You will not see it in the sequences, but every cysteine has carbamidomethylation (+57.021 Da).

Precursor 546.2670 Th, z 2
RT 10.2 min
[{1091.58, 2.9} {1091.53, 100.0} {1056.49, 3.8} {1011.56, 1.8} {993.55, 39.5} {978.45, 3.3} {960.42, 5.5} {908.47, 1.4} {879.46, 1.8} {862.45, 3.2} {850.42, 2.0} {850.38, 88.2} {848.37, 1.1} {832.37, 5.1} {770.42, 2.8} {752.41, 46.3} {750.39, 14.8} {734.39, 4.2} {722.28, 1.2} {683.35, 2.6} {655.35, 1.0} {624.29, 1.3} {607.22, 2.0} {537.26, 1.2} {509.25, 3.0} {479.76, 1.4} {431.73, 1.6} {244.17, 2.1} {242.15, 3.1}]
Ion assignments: 244.17 (y_2 +PK), 624.29 (y_5 +RGS(+79.97)), 850.38 (y_7 +PE), 978.45 (y_8 +Q), 242.15 (b_2 +LQ), 848.37 (b_7), 655.35 (y_6-H3PO4), 752.41 (y_7-H3PO4), 832.37 (y_7-H2O), 750.39 (b_7-H3PO4), 537.26 (p-H2O^2+), 1091.53 (p), 607.22 (int. PERGS(+79.97))
Plausible peptides:
#1 LQPERGS(+79.97)PK 99%
PTMs: phosphorylation on S7
Molecular formula: C43H75N14O17P
Monoisotopic mass: 1090.5172 Da
Share of listed intensity explained: 77%
Bond coverage: 4 of 8
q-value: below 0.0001
Protein: Apoptotic chromatin condensation inducer in the nucleus (ACIN1, Q9UKV3)
Organism: Homo sapiens
Observed mass: 1090.519 Da
Order not fixed by the main ion series: P3-E4, R5-S7, P8-K9

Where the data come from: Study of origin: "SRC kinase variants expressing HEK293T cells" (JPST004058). This sample is of Homo sapiens origin. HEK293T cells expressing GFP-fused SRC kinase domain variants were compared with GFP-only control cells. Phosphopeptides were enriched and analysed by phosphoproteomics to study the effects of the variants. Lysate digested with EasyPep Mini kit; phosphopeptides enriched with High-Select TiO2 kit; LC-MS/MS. Sample conditions: strain: HEK293T; material: cell lysate; extract: TiO2 phosphopeptide enrichment. Protein digestion was performed with trypsin.